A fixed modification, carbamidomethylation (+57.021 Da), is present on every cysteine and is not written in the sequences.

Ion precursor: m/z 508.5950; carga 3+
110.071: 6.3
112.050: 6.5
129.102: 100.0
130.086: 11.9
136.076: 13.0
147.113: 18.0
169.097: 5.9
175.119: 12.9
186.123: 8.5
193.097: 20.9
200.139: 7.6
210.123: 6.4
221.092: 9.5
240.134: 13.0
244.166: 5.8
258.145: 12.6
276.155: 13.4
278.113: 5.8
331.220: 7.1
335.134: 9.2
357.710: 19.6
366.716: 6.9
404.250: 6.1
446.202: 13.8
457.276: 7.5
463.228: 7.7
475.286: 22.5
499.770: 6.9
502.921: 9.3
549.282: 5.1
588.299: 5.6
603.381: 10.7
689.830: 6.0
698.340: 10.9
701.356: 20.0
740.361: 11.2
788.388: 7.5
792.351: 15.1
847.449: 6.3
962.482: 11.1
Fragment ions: 147.113 is y1 +K | 276.155 is y2 +E | 404.250 is y3 +K | 475.286 is y4 +A | 603.381 is y5 +K | 366.716 is y6++ +E | 847.449 is y7 +D | 962.482 is y8 +N(+0.98) | 588.299 is y10++ +NV | 698.340 is y12++ +GY | 186.123 is b2 +KG | 463.228 is b4 +YN | 792.351 is b7 +VN(+0.98)D | 129.102 is y1-H2O | 130.086 is y1-NH3 | 258.145 is y2-H2O | 457.276 is y4-H2O | 357.710 is y6-H2O++ | 689.830 is y12-NH3++ | 169.097 is b2-NH3 | 446.202 is b4-NH3 | 502.921 is parent-NH3+++ | 193.097 is internal-GY-CO | 200.139 is internal-KA | 221.092 is internal-GY | 278.113 is internal-YN | 335.134 is internal-GYN | 136.076 is imm Y
Proposed peptide: KGYNVN(+0.98)DEKAKEK (0.99)
Mods: deamidation on N6; Monoisotopic mass: 1522.7627 Da; Precursor mass error: +0.3 ppm; Intensity explained: 78%; Bonds covered: 12 of 12; From protein: Brain acid soluble protein 1 (BASP1, P80723); Location: 10-22; Order taken from the database: none

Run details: In terms of species, the sample is from Homo sapiens. Experimental condition: clinical group: histologically normal; time: adult; material: frontal cortex; extract: basic reversed-phase peptide fractionation; method: basic reversed-phase fractionation, LTQ Orbitrap Elite; fraction: 02. For digestion, trypsin was used. Precursors were fragmented using HCD.